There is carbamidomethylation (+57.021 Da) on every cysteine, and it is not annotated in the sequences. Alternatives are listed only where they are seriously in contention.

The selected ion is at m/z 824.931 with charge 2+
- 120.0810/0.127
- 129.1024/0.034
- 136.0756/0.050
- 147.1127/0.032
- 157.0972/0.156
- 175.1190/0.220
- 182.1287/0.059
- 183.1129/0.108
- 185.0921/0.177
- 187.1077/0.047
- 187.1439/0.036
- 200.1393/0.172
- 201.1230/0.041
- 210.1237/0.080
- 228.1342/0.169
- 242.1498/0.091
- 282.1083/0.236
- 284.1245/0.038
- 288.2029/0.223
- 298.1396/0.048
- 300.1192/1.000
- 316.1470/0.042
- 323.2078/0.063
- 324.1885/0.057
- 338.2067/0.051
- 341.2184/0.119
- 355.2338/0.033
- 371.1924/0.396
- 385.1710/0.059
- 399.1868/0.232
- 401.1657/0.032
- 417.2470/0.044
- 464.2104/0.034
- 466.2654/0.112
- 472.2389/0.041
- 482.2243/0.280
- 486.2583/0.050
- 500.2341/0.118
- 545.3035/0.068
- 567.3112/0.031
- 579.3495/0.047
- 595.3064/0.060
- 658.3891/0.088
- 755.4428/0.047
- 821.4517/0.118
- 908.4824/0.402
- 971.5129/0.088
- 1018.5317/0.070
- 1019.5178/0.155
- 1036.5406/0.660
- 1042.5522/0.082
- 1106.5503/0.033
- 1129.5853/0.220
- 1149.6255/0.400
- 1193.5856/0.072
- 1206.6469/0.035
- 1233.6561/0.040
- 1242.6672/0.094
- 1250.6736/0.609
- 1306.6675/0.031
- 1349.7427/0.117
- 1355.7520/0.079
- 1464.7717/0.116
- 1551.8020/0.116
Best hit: PSDVTIQSYLQELR
Conf.: confident
Alternatives: n/a
Molecular formula: C72H117N19O25
Intensity explained: 73%
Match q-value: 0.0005
Residues whose order the peaks leave open: none
Fragment ions:
- 120.0810/0.127 "unassigned"
- 129.1024/0.034 "unassigned"
- 136.0756/0.050 "Imm-Y"
- 147.1127/0.032 "unassigned"
- 157.0972/0.156 "a2"
- 175.1190/0.220 "y1"
- 182.1287/0.059 "unassigned"
- 183.1129/0.108 "internal VT-18"
- 185.0921/0.177 "b2"
- 187.1077/0.047 "unassigned"
- 187.1439/0.036 "unassigned"
- 200.1393/0.172 "unassigned"
- 201.1230/0.041 "internal VT"
- 210.1237/0.080 "unassigned"
- 228.1342/0.169 "unassigned"
- 242.1498/0.091 "internal IQ"
- 282.1083/0.236 "b3-18"
- 284.1245/0.038 "unassigned"
- 288.2029/0.223 "y2"
- 298.1396/0.048 "unassigned"
- 300.1192/1.000 "b3"
- 316.1470/0.042 "unassigned"
- 323.2078/0.063 "unassigned"
- 324.1885/0.057 "unassigned"
- 338.2067/0.051 "unassigned"
- 341.2184/0.119 "unassigned"
- 355.2338/0.033 "unassigned"
- 371.1924/0.396 "a4"
- 385.1710/0.059 "unassigned"
- 399.1868/0.232 "b4"
- 401.1657/0.032 "unassigned"
- 417.2470/0.044 "y3"
- 464.2104/0.034 "unassigned"
- 466.2654/0.112 "unassigned"
- 472.2389/0.041 "a5"
- 482.2243/0.280 "b5-18"
- 486.2583/0.050 "unassigned"
- 500.2341/0.118 "b5"
- 545.3035/0.068 "y4"
- 567.3112/0.031 "unassigned"
- 579.3495/0.047 "unassigned"
- 595.3064/0.060 "b6-18"
- 658.3891/0.088 "y5"
- 755.4428/0.047 "unassigned"
- 821.4517/0.118 "y6"
- 908.4824/0.402 "y7"
- 971.5129/0.088 "unassigned"
- 1018.5317/0.070 "y8-18"
- 1019.5178/0.155 "y8-17"
- 1036.5406/0.660 "y8"
- 1042.5522/0.082 "unassigned"
- 1106.5503/0.033 "unassigned"
- 1129.5853/0.220 "unassigned"
- 1149.6255/0.400 "y9"
- 1193.5856/0.072 "unassigned"
- 1206.6469/0.035 "unassigned"
- 1233.6561/0.040 "y10-17"
- 1242.6672/0.094 "unassigned"
- 1250.6736/0.609 "y10"
- 1306.6675/0.031 "unassigned"
- 1349.7427/0.117 "y11"
- 1355.7520/0.079 "unassigned"
- 1464.7717/0.116 "y12"
- 1551.8020/0.116 "y13"

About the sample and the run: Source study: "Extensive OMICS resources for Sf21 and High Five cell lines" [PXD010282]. The study's record names Spodoptera frugiperda and Trichoplusia ni. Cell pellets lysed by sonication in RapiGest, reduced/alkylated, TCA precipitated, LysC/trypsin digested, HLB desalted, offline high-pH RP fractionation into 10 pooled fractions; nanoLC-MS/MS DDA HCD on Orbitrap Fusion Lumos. Sample details: strain: Sf21; material: cells; extract: tryptic peptides, high pH reversed-phase prefractionated; method: MaxQuant Andromeda peak list, HCD FTMS. The proteins had been digested by trypsin. Multiply charged fragments may be listed at their singly charged m/z, since the data were charge-deconvoluted.